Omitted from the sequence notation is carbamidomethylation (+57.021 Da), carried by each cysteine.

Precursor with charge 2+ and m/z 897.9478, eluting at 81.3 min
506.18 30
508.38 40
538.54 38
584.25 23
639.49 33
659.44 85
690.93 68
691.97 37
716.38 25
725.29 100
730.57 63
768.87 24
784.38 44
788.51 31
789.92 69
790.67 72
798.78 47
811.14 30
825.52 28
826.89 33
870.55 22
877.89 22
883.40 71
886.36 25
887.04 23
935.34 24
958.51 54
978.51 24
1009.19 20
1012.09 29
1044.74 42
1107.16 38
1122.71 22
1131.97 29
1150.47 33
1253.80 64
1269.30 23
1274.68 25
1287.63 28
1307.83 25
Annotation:
mz,ion
508.38,y_4
825.52,y_7 +FGI
1253.80,y_11
789.92,y_14++ +PDL
784.38,b_7
883.40,b_8 +V
1287.63,b_12
1122.71,y_10-NH3
Candidates:
1) TDPDLNQVSFGIMMVK (high, 90%)
Modifications: none
Elemental formula: C78H127N19O25S2
Error: +6.6 ppm
Bonds covered: 6 of 15
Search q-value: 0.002
Residues the ladder does not order: T1-D2, P3-L5, N6-Q7, F10-I12, M13-K16

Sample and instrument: Experimental condition: material: root nodule bacteroids. The peptides come from proteins digested with trypsin. These are CID spectra acquired on LTQ Orbitrap. Low-resolution MS/MS; allow 0.5 m/z on fragment masses.